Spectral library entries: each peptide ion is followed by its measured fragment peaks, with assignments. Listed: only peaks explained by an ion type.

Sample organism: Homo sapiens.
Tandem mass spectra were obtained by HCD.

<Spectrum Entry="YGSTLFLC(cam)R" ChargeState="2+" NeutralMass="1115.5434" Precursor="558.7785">
<MZ>120.081 133.043 136.076 175.119 193.097 221.091 233.166 261.159 274.119 290.113 308.126 318.123 335.148 391.159 431.206 448.231 595.301 708.385 809.433 896.460 935.472 953.487</MZ>
<h>49.4 5.0 100.0 17.2 12.8 31.1 8.4 8.1 2.9 3.2 3.7 7.4 8.7 2.8 2.7 19.2 56.1 26.0 17.4 19.1 3.6 25.2</h>
<label>"immonium F" "immonium C(cam)" "immonium Y" "y1" "a2" "b2" "int. LF-CO" "int. LF" "int. LC(cam)" "b3-H2O" "b3" "y2-NH3" "y2" "b4-H2O" "y3-NH3" "y3" "y4" "y5" "y6" "y7" "y8-H2O" "y8"</label>
</Spectrum>
Estimated confidence: 99%

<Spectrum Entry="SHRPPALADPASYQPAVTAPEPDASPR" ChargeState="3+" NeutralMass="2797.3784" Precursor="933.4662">
<MZ>110.072 136.076 141.102 157.108 169.097 175.119 199.107 213.088 223.107 225.098 226.120 227.102 238.118 251.103 255.145 256.129 268.166 272.170 284.122 381.199 419.190 430.241 473.250 521.773 547.249 557.294 565.295 591.806 600.811 625.297 642.320 646.337 673.337 682.340 709.356 737.364 746.369 759.426 794.900 821.898 830.416 868.414 871.440 879.949 880.446 939.443 945.490 956.990 1040.499 1085.584 1113.571 1139.567 1182.595 1307.655 1491.727</MZ>
<h>2.5 18.5 9.8 2.0 22.4 3.1 2.7 2.0 11.4 9.2 1.8 2.0 11.3 2.9 3.4 3.4 4.9 3.7 2.1 19.8 2.4 42.9 16.1 11.3 14.6 14.6 19.7 21.0 12.1 2.8 44.0 3.4 18.6 10.7 3.6 3.5 28.0 9.4 9.1 2.8 19.4 100.0 3.1 9.5 16.7 20.5 90.5 9.2 54.1 4.4 8.4 13.8 4.5 63.2 13.7</h>
<label>"immonium H" "immonium Y" "int. PA-CO" "y1-H2O" "int. PA" "y1" "int. PE-CO" "int. DP" "int. SY-CO" "b2" "int. QP" "int. PE" "int. PAS-H2O" "int. SY" "y2-NH3" "int. PAS" "int. PAV" "y2" "int. ADP" "b3" "int. PASY" "y4" "b9++" "b10++" "int. PASYQ" "b11++" "int. PPALAD" "b12-H2O++" "b12++" "y6-NH3" "y6" "b6" "b13-H2O++" "b13++" "y14-H2O++" "b14-H2O++" "b14++" "b7" "b15++" "b16-NH3++" "b16++" "y8" "b17-NH3++" "b17++" "b17++ iso1" "y9" "b9" "b19-H2O++" "y10" "a11" "b11" "y11" "b12-H2O" "y13" "b14"</label>
</Spectrum>
Estimated confidence: 99%

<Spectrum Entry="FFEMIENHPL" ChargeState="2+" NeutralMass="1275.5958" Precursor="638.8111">
<MZ>110.073 120.082 211.145 229.157 267.151 295.147 348.207 366.215 381.156 424.189 480.261 609.303 722.383 853.422 964.463 982.471</MZ>
<h>5.5 100.0 4.2 7.3 74.5 27.6 3.5 3.7 4.9 15.6 5.0 13.1 14.8 27.7 5.0 19.1</h>
<label>"immonium H" "immonium F" "y2-H2O" "y2" "a2" "b2" "y3-H2O" "y3" "int. ENH" "b3" "y4" "y5" "y6" "y7" "y8-H2O" "y8"</label>
</Spectrum>
Estimated confidence: 99%